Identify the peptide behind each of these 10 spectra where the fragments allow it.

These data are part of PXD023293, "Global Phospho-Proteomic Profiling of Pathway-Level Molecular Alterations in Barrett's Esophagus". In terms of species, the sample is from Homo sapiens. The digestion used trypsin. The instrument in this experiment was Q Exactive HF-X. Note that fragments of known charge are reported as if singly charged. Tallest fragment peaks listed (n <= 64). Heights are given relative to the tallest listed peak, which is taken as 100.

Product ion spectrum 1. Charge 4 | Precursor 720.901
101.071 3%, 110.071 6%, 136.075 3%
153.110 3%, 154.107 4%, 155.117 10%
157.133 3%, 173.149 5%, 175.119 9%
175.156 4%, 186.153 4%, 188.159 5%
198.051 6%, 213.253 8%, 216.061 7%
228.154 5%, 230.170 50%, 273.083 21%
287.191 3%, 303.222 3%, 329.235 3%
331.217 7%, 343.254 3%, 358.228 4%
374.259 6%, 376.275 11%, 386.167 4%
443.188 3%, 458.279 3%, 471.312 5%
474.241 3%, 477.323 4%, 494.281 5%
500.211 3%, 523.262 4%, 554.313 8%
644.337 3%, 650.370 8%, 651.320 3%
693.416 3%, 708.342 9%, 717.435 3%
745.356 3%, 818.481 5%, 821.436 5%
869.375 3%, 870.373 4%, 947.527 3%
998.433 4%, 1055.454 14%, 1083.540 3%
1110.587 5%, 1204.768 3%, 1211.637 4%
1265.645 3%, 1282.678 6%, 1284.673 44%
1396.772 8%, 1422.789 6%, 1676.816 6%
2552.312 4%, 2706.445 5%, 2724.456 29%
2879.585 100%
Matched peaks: 230.170 is tag ion, 376.275 is y1, 1676.816 is b10, 477.323 is y2, 358.228 is b1, 745.356 is b4, 101.071 is Q immonium, 1204.768 is y6
Proposed peptides: {"[+229.1629]-QEEEMQAK[+229.1629]EDELQK[+229.1629]TK[+229.1629]": "fairly confident"}
Elemental formula: C112[13C]16H214N26[15N]4O41S
Calculated monoisotopic mass: 2879.5722 Da
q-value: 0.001
Protein match: Myosin-11 (MYH11, P35749)
Location: 850-865
Observed mass: 2879.575 Da

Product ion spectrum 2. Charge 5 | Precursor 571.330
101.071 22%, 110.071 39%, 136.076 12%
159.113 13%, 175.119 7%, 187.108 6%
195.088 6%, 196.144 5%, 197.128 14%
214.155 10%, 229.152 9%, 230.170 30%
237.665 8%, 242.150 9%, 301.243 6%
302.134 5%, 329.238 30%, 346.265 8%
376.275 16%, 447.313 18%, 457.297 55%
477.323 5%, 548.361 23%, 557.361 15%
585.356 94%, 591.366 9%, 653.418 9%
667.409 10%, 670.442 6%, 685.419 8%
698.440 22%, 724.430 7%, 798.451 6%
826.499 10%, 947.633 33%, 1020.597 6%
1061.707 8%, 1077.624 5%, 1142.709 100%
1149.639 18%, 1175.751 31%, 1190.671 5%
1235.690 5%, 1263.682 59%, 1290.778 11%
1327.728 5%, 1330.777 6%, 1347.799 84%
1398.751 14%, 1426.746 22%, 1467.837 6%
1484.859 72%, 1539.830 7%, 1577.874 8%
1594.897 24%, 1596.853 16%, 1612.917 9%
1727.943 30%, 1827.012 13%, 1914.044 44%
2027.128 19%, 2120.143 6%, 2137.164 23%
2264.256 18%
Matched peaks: 585.356 is b3, 1347.799 is y8, 1484.859 is y9, 457.297 is b2, 1914.044 is y13, 110.071 is H immonium, 1175.751 is y6, 329.238 is b1, 230.170 is tag ion, 1727.943 is y11, 1594.897 is y10-H2O, 2137.164 is y15-H2O, 698.440 is b4, 101.071 is Q immonium, 2027.128 is y14, 376.275 is y1, 557.361 is a3, 159.113 is internal SV-CO, 1827.012 is y12, 1290.778 is y7, 826.499 is b5, 214.155 is internal QL-CO, 1612.917 is y10, 242.150 is internal QL, 591.366 is y3, 1061.707 is y5, 187.108 is internal SV, 1330.777 is y8-NH3, 195.088 is internal HG, 670.442 is a4, 1467.837 is y9-NH3, 301.243 is a1, 798.451 is y10-NH3^2, 477.323 is y2, 302.134 is internal SVD
Proposed peptides: {"[+229.1629]-VQQLQISVDQHGDNLK[+229.1629]NTK[+229.1629]": "confident"}
Elemental formula: C115[13C]12H213N32[15N]3O38
Calculated monoisotopic mass: 2851.6124 Da
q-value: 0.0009
Protein match: Keratin, type II cytoskeletal 4 (KRT4, P19013)
Location: 334-352
Observed mass: 2851.614 Da

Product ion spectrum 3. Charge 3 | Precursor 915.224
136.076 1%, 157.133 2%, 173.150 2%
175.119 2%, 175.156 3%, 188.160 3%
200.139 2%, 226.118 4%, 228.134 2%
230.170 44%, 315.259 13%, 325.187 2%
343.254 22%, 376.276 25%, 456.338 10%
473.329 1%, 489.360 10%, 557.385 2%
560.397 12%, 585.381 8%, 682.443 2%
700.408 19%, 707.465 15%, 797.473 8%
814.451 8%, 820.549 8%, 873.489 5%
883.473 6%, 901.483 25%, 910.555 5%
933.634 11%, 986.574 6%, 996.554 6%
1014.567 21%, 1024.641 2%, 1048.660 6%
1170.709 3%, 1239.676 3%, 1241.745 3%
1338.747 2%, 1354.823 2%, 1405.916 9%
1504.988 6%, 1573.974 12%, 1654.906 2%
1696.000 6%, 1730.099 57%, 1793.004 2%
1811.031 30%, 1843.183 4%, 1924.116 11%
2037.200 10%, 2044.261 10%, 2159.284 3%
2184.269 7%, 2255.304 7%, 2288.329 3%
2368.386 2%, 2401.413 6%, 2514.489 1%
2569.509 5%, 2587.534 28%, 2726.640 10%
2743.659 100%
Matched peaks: 2743.659 is prec, 1730.099 is y11, 230.170 is tag ion, 1811.031 is b12, 901.483 is b6, 376.276 is y1, 343.254 is b1, 1014.567 is b7, 700.408 is b4, 707.465 is y4, 315.259 is a1, 560.397 is y3, 933.634 is y6, 1924.116 is b13, 2044.261 is y14, 2037.200 is b14, 456.338 is b2, 489.360 is y2, 1405.916 is y8, 585.381 is b3, 814.451 is b5, 820.549 is y5, 797.473 is internal PQVK[+229.1629]D, 2255.304 is b16, 2184.269 is b15, 883.473 is b6-H2O, 986.574 is a7, 2401.413 is y17, 1504.988 is y9, 1048.660 is y7, 1696.000 is b11, 996.554 is b7-H2O, 910.555 is internal PQVK[+229.1629]DI, 873.489 is a6, 226.118 is internal PQ, 1843.183 is y12, 2159.284 is y15, 1239.676 is b9, 2288.329 is y16, 2368.386 is b17, 682.443 is internal PQVK[+229.1629], 557.385 is a3, 325.187 is internal PQV, 1338.747 is b10, 200.139 is internal QV-CO, 228.134 is internal QV
Proposed peptides: {"[+229.1629]-ILEDNSIPQVK[+229.1629]DIIFAIK[+229.1629]": "confident"}
Elemental formula: C119[13C]12H218N25[15N]3O34
Calculated monoisotopic mass: 2742.6504 Da
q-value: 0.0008
Protein match: Pyruvate dehydrogenase E1 component subunit beta, mitochondrial (PDHB, P11177)
Location: 337-354
Observed mass: 2742.650 Da

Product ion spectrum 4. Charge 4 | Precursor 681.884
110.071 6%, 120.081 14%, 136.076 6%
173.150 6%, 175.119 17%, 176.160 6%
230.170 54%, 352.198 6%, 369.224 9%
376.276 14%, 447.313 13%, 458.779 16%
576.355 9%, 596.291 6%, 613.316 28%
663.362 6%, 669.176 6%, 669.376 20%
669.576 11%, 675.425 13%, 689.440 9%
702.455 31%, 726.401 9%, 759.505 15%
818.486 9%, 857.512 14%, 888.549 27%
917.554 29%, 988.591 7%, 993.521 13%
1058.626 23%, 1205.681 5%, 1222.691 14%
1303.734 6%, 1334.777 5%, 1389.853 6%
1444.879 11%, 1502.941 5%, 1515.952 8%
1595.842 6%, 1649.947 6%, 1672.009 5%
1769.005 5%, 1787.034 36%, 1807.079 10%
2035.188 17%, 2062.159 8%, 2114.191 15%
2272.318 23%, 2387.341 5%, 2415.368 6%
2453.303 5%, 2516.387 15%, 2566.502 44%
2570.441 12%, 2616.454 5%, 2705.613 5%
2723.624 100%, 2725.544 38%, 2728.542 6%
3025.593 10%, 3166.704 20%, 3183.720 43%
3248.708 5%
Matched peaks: 230.170 is tag ion, 1787.034 is b12, 175.119 is y1, 120.081 is F immonium, 1444.879 is b9, 369.224 is y3, 2062.159 is b14, 352.198 is y3-NH3, 663.362 is y5, 1672.009 is b11
Proposed peptides: {"[+229.1629]-APRPPK[+229.1629]QPNVQDFQFFPPR": "fairly confident"}
Elemental formula: C122[13C]8H196N32[15N]2O30
Calculated monoisotopic mass: 2723.5066 Da
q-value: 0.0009
Observed mass: 2723.507 Da

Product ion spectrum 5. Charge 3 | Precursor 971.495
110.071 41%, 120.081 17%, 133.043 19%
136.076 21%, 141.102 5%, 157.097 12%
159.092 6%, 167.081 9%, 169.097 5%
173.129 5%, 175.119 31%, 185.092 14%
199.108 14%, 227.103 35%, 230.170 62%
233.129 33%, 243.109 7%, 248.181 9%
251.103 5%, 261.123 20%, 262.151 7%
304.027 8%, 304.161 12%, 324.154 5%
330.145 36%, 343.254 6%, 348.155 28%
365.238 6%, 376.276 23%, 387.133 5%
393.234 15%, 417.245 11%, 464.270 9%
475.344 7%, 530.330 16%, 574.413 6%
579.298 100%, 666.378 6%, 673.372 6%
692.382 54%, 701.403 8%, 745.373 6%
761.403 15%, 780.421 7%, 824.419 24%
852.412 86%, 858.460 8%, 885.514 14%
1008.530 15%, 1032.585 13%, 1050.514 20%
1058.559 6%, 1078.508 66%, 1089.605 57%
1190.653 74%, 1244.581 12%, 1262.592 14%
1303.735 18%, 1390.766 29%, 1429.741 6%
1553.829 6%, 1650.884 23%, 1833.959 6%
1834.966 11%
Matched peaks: 579.298 is b3, 852.412 is b5, 1190.653 is y10, 1078.508 is b7, 230.170 is tag ion, 1089.605 is y9, 692.382 is b4, 330.145 is internal SPY-H2O, 227.103 is internal PE, 233.129 is internal PY-CO, 175.119 is y1, 1390.766 is y12, 348.155 is internal SPY, 824.419 is a5, 1650.884 is y14, 136.076 is Y immonium, 1050.514 is a7, 261.123 is internal PY, 133.043 is C(cam) immonium, 1303.735 is y11, 120.081 is F immonium, 530.330 is y4, 393.234 is b1, 185.092 is internal PS, 199.108 is internal PE-CO, 885.514 is y7, 1262.592 is b9, 1032.585 is y8, 157.097 is internal PS-CO, 304.161 is y2, 1244.581 is b9-H2O, 1834.966 is y16, 417.245 is y3, 167.081 is internal PS-H2O, 464.270 is b2, 243.109 is internal NQ, 365.238 is a1, 1553.829 is y13, 387.133 is internal C[+57.0215]PE, 324.154 is internal PEP, 251.103 is internal YS
Proposed peptides: {"[+229.1629]-YADIC[+57.0215]PEPSPYSITGFNQILLER": "confident"}
Elemental formula: C129[13C]4H203N30[15N]O40S
Calculated monoisotopic mass: 2911.4629 Da
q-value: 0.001
Protein match: Unconventional myosin-XIX (MYO19, Q96H55)
Location: 933-955
Observed mass: 2911.463 Da

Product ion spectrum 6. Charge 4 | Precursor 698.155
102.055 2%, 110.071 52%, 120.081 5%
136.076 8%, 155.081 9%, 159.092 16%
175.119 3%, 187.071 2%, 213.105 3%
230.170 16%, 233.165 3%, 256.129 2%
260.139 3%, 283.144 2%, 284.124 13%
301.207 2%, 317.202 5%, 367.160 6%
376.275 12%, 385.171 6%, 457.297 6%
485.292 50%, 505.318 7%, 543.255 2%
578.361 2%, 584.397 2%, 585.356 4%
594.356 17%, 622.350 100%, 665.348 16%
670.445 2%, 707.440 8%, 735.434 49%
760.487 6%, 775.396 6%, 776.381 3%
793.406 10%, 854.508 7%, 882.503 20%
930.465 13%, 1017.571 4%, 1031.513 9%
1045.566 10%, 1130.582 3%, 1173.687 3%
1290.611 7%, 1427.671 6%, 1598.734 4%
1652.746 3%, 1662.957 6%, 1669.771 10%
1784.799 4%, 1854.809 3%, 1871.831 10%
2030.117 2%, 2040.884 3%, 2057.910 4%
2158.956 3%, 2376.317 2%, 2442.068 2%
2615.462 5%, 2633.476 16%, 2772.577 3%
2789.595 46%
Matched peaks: 2789.595 is prec, 230.170 is tag ion, 760.487 is y4, 2615.462 is b18, 175.119 is y1, 2030.117 is b15, 2376.317 is y17, 102.055 is E immonium, 301.207 is b1
Proposed peptides: {"[+229.1629]-AIATVSENTK[+229.1629]QEAIDEVK[+229.1629]R": "tentative"}
Observed mass: 2788.591 Da

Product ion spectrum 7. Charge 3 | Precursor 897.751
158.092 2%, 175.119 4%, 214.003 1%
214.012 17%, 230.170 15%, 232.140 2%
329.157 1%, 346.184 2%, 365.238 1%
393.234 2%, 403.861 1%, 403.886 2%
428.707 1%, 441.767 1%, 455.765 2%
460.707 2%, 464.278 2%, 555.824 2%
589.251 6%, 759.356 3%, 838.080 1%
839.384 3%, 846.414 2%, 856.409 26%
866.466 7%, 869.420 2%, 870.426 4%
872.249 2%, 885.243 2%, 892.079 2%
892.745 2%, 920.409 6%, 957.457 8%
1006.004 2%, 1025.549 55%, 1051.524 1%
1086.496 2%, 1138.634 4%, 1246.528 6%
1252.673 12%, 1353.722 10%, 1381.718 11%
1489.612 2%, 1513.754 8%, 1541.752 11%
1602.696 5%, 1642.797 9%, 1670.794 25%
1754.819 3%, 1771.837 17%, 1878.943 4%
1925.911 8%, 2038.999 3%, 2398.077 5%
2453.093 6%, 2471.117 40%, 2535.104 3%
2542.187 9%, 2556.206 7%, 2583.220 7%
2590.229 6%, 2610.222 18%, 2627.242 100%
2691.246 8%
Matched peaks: 1025.549 is b4, 856.409 is y8-CH4SO, 1670.794 is b9, 1771.837 is b10, 230.170 is tag ion, 1252.673 is b6, 1381.718 is b7, 1541.752 is b8, 1353.722 is a7, 1642.797 is a9, 1513.754 is a8, 1925.911 is b12, 2691.246 is prec, 957.457 is y9-CH4SO, 920.409 is y8, 1246.528 is y11-CH4SO, 589.251 is y5-CH4SO, 1602.696 is y14-CH4SO, 1138.634 is b5, 175.119 is y1, 2038.999 is b13, 1754.819 is b10-NH3, 759.356 is y7-CH4SO, 393.234 is b1, 460.707 is y8^2, 232.140 is y2, 346.184 is y3, 158.092 is y1-NH3, 1489.612 is y13-CH4SO, 455.765 is b3^2, 1086.496 is y10-CH4SO, 892.079 is prec-NH3^3, 428.707 is y8-CH4SO^2, 365.238 is a1, 329.157 is y3-NH3
Proposed peptides: {"[+229.1629]-YC[+57.0215]K[+229.1629]DINEC[+57.0215]ETPGIC[+57.0215]M[+15.9949]NGR": "confident"}
Elemental formula: C104[13C]8H181N29[15N]2O37S4
Calculated monoisotopic mass: 2690.2327 Da
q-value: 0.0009
Protein match: Fibrillin-1 (FBN1, P35555)
Location: 610-627
Observed mass: 2690.231 Da

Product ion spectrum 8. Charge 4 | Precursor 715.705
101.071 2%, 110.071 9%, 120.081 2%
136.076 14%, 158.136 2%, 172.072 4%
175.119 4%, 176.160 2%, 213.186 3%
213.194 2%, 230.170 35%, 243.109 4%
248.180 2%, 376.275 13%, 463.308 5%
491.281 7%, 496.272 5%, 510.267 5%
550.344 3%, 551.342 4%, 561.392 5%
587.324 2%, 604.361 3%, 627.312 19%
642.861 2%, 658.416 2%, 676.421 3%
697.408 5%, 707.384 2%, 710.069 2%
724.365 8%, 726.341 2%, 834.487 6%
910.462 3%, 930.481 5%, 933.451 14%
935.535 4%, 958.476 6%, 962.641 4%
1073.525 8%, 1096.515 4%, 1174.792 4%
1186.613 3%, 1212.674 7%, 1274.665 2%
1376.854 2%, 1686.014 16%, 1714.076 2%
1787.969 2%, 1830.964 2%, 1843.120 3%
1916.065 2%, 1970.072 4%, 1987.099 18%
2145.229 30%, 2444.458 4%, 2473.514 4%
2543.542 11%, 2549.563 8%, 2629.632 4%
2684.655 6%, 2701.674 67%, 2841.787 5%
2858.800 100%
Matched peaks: 230.170 is tag ion, 1686.014 is b10, 376.275 is y1, 1174.792 is y7, 962.641 is y5, 1376.854 is y9
Proposed peptides: {"[+229.1629]-GK[+229.1629]GPLK[+229.1629]NTSDVISAAK[+229.1629]K[+229.1629]": "fairly confident"}
Elemental formula: C114[13C]20H232N27[15N]5O34
Calculated monoisotopic mass: 2858.7931 Da
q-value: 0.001
Protein match: Catenin alpha-1 (CTNNA1, P35221)
Location: 732-748
Observed mass: 2858.791 Da

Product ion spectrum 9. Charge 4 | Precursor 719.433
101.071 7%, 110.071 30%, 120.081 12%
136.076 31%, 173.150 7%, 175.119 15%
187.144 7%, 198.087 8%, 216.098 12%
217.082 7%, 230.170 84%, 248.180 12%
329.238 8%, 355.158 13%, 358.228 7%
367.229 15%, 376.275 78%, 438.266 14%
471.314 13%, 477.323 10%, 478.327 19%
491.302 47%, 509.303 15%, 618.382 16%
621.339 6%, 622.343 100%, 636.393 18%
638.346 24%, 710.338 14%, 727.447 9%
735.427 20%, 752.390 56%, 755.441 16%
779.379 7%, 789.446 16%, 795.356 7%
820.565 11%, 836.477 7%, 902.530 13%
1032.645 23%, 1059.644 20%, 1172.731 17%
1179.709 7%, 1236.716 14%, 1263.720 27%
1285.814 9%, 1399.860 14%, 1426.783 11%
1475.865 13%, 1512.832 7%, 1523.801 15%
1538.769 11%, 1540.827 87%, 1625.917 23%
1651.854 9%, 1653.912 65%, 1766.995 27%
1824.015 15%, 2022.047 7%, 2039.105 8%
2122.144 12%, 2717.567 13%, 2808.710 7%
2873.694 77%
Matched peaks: 230.170 is tag ion, 376.275 is y1, 1032.645 is y5, 1059.644 is b5, 1172.731 is b6, 1399.860 is b8, 1475.865 is y9, 120.081 is F immonium, 820.565 is y3, 1285.814 is b7, 101.071 is Q immonium, 1179.709 is y6
Proposed peptides: {"[+229.1629]-EK[+229.1629]EITIINPAQFPDK[+229.1629]SK[+229.1629]": "confident"}
Elemental formula: C120[13C]16H224N26[15N]4O36
Calculated monoisotopic mass: 2873.7038 Da
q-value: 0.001
Protein match: Translation factor GUF1, mitochondrial (GUF1, Q8N442)
Location: 449-465
Observed mass: 2873.703 Da

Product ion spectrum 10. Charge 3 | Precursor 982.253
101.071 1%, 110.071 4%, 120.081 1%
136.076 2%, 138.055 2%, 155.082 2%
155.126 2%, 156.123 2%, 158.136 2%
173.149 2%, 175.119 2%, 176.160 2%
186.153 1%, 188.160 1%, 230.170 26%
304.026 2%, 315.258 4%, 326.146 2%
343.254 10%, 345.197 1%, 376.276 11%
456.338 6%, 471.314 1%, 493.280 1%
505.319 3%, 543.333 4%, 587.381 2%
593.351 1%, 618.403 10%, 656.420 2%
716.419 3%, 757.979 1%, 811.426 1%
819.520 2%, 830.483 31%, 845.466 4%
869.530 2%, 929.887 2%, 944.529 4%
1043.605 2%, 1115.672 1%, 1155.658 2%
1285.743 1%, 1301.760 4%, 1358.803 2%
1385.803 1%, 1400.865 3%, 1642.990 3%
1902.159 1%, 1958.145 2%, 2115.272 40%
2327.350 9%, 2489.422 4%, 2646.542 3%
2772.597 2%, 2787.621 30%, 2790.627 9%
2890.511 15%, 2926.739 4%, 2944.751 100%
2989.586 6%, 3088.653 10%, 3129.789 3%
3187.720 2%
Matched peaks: 2944.751 is prec, 2115.272 is b12, 830.483 is y5, 230.170 is tag ion, 376.276 is y1, 343.254 is b1, 618.403 is y3, 2327.350 is b14, 456.338 is b2, 315.258 is a1, 2489.422 is y15, 1301.760 is y16^2, 845.466 is b5, 944.529 is b6, 1400.865 is b8, 505.319 is y2, 716.419 is b4, 1642.990 is b10, 1155.658 is b14-NH3^2, 587.381 is b3, 1043.605 is b7, 1902.159 is y10, 1285.743 is y7-NH3
Proposed peptides: {"[+229.1629]-IIMEEVVK[+229.1629]LEK[+229.1629]DPDLEK[+229.1629]": "confident"}
Elemental formula: C122[13C]16H234N24[15N]4O38S
Calculated monoisotopic mass: 2943.7378 Da
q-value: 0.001
Protein match: Envoplakin (EVPL, Q92817)
Location: 1460-1476
Observed mass: 2943.737 Da